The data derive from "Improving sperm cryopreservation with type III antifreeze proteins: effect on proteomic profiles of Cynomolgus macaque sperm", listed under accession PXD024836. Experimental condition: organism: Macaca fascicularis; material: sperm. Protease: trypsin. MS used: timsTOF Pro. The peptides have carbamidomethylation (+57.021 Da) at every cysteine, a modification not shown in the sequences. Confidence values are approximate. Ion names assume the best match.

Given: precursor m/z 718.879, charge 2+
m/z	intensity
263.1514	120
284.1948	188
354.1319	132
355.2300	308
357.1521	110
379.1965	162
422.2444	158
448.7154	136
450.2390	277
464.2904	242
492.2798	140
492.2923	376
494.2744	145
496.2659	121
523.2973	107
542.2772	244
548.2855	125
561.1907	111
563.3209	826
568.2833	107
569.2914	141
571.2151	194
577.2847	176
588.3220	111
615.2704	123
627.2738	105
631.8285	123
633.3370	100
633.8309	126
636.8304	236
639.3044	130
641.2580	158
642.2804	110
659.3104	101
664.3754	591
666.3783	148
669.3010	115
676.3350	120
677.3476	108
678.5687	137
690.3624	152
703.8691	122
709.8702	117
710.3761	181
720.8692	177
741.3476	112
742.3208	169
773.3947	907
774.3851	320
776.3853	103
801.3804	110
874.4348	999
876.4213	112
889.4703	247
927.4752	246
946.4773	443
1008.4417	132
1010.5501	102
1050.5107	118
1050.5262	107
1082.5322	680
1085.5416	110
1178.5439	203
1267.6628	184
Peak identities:
y4 548.2855
y5 +Q 676.3350
y6 +P 773.3947
y7 +T 874.4348
y9 +HA 1082.5322
y10^2 +A 577.2847
y11^2 +I 633.8309
y12^2 +I 690.3624
b3 +GII 284.1948
b4 +A 355.2300
b5 +H 492.2923
b6 +A 563.3209
b7 +T 664.3754
b9 +PQ 889.4703
y5-NH3 659.3104
y8-H2O 927.4752
y10-H2O^2 568.2833
b12-H2O^2 636.8304
precursor-H2O^2 709.8702
precursor-NH3^2 710.3761
Interpretation: GIIAHATPQCQIK
Confidence in the match: near certain
Could also be: none found
Modifications: only the fixed ones | Elemental formula: C62H105N19O18S | Explained intensity: 51% | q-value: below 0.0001 | Observed mass: 1435.743 Da